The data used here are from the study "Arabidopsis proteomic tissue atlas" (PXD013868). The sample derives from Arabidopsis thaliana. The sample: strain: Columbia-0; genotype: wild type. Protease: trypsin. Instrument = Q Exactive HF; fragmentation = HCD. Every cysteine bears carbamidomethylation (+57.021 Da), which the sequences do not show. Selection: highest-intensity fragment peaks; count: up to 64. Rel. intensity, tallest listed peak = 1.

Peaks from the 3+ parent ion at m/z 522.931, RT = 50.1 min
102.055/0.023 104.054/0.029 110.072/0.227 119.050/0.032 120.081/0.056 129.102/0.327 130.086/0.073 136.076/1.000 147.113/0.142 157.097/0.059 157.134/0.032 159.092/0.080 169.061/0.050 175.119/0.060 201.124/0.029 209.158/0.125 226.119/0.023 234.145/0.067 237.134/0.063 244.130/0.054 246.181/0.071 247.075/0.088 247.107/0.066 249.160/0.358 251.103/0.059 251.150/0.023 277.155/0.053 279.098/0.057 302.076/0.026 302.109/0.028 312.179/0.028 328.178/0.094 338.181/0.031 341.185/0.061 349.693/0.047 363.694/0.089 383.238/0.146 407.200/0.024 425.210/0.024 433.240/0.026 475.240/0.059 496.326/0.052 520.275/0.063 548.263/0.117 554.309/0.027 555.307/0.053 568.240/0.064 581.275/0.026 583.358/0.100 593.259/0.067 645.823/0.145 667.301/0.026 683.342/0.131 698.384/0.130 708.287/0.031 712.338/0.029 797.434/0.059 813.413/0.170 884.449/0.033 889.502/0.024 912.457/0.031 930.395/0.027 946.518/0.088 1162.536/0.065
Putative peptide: YLKDYADDSLHVK
Probability: 99%
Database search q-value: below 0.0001 | Measured neutral mass: 1565.771 Da | Order taken from the database: Y1-L2
Assignments:
* 110.072 = Imm-H
* 129.102 = y1-H2O
* 130.086 = y1-NH3
* 136.076 = Imm-Y
* 147.113 = y1
* 201.124 = int(SL)
* 237.134 = int(HV)
* 244.130 = int(KD)
* 246.181 = y2
* 249.160 = a2
* 251.103 = int(DY-CO)
* 251.150 = int(LH)
* 277.155 = b2
* 279.098 = int(DY)
* 338.181 = int(SLH)
* 341.185 = y6-NH3++
* 349.693 = y6++
* 383.238 = y3
* 496.326 = y4
* 520.275 = b4
* 583.358 = y5
* 645.823 = y11++
* 683.342 = b5
* 698.384 = y6
* 813.413 = y7
* 884.449 = y8
* 1162.536 = y10